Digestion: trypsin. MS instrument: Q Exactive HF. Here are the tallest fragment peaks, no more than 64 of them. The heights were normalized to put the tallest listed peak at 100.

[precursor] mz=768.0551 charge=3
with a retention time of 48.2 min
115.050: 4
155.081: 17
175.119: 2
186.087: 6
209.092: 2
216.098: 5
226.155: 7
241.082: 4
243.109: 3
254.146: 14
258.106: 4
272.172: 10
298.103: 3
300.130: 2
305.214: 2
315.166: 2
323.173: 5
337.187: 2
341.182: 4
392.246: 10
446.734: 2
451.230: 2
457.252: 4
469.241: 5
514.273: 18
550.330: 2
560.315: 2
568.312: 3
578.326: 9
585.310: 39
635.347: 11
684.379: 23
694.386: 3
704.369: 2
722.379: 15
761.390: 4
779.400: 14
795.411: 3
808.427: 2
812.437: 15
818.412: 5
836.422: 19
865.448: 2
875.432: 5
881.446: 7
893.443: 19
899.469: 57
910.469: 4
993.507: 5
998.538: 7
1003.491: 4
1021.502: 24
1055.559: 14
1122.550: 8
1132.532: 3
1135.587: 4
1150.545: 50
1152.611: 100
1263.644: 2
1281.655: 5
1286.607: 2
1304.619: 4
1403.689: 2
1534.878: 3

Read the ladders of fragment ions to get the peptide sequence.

The neutral mass calculated from the precursor m/z 768.0551 and charge 3+ is 2301.143 Da.

y series, read from the C-terminus, starting from water plus a proton (19.018):
y1 175.119: +156.101 = R
y2 272.172: +97.053 = P
y4 457.252: +185.080 = a mass that would fit A + N, or G + Q
y5 514.273: +57.021 = G
y6 585.310: +71.037 = A
y7 684.379: +99.069 = V
y8 812.437: +128.058 = Q
y9 899.469: +87.032 = S
y10 998.538: +99.069 = V
y11 1055.559: +57.021 = G
y12 1152.611: +97.052 = P
y13 1281.655: +129.044 = E
Intact peptide (MH+) less the final y ion: 1020.50 = residues not identified by this step

b ions in order from the N-terminus, measured from a proton (1.007):
b1 392.246: +391.239 = S with the terminal +304.21
b2 578.326: +186.080 = W
b3 635.347: +57.021 = G
b4 722.379: +87.032 = S
b5 779.400: +57.021 = G
b6 836.422: +57.022 = G
b7 893.443: +57.021 = G
b8 1021.502: +128.059 = Q
b9 1150.545: +129.043 = E
b11 1304.619: +154.074 = a mass that would fit G + P
b12 1403.689: +99.070 = V

These singly charged ions give only part of the sequence: (tmtpro)-SWGSGGGQEPGVSQVAG<185.080>PR.

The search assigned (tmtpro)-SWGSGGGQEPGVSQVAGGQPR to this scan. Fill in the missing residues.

The gap of 185.080 is GQ, calculated 185.080.
The peptide's calculated mass is 2301.142 Da.

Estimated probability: 99%
Fragment annotation:
* 115.050 = int. GG
* 155.081 = int. PG
* 175.119 = y1
* 186.087 = int. GQ
* 216.098 = int. SQ
* 243.109 = int. GGQ
* 258.106 = int. QE
* 272.172 = y2
* 300.130 = int. GGGQ
* 305.214 = cleaved tag
* 315.166 = int. VSQ
* 341.182 = int. PGVS
* 392.246 = b1
* 457.252 = y4
* 469.241 = int. PGVSQ
* 514.273 = y5
* 550.330 = a2
* 560.315 = b2-H2O
* 568.312 = int. PGVSQV
* 578.326 = b2
* 585.310 = y6
* 635.347 = b3
* 684.379 = y7
* 694.386 = a4
* 704.369 = b4-H2O
* 722.379 = b4
* 761.390 = b5-H2O
* 779.400 = b5
* 795.411 = y8-NH3
* 808.427 = a6
* 812.437 = y8
* 818.412 = b6-H2O
* 836.422 = b6
* 865.448 = a7
* 875.432 = b7-H2O
* 893.443 = b7
* 899.469 = y9
* 993.507 = a8
* 998.538 = y10
* 1003.491 = b8-H2O
* 1021.502 = b8
* 1055.559 = y11
* 1122.550 = a9
* 1132.532 = b9-H2O
* 1135.587 = y12-NH3
* 1150.545 = b9
* 1152.611 = y12
* 1263.644 = y13-H2O
* 1281.655 = y13
* 1286.607 = b11-H2O
* 1304.619 = b11
* 1403.689 = b12